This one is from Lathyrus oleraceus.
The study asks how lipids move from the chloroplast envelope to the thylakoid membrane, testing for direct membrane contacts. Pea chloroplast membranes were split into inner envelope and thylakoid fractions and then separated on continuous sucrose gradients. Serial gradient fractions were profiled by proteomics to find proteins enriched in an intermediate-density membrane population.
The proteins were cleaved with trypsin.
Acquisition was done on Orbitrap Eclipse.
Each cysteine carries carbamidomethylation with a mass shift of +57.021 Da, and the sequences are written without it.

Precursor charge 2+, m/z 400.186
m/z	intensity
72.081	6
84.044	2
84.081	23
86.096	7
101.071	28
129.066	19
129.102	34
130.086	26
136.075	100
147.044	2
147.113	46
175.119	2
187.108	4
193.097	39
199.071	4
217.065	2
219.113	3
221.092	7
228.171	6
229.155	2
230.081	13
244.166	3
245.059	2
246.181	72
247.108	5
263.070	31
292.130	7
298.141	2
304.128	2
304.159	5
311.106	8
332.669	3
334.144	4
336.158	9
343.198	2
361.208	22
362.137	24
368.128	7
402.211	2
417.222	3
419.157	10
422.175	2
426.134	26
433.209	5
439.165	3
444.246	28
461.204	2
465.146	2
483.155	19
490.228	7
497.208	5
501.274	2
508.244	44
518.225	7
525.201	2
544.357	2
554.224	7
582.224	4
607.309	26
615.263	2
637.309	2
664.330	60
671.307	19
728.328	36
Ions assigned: {"y1": 147.11, "y2": 246.18, "y3": 361.21, "y4": 508.24, "y5": 671.31, "y5++": 336.16, "y6": 728.33, "b2": 129.07, "b3": 292.13, "b4": 439.17, "y1-H2O": 129.10, "y1-NH3": 130.09, "y2-H2O": 228.17, "y2-NH3": 229.16, "y3-H2O": 343.20, "y4-CH4SO": 444.25, "y5-CH4SO": 607.31, "y5-CH4SO++": 304.16, "y6-CH4SO": 664.33, "a2": 101.07, "int(GY-CO)": 193.10, "int(GY)": 221.09, "int(M[Oxidation]D)": 263.07, "int(YM[Oxidation])": 311.11, "int(M[Oxidation]DV)": 362.14, "int(GYM[Oxidation])": 368.13, "int(YM[Oxidation]D)": 426.13, "int(GYM[Oxidation]D)": 483.16, "int(YM[Oxidation]DV)": 525.20, "immonium V": 72.08, "immonium K-NH3": 84.08, "immonium Y": 136.08}
Candidate: AGYM[Oxidation]DVK, probability 0.99
Cleavages seen: 6 of 6
Protein match: SLH domain-containing protein (KIW84_022914, A0A9D4YFH8)
Protein's organism: Pisum sativum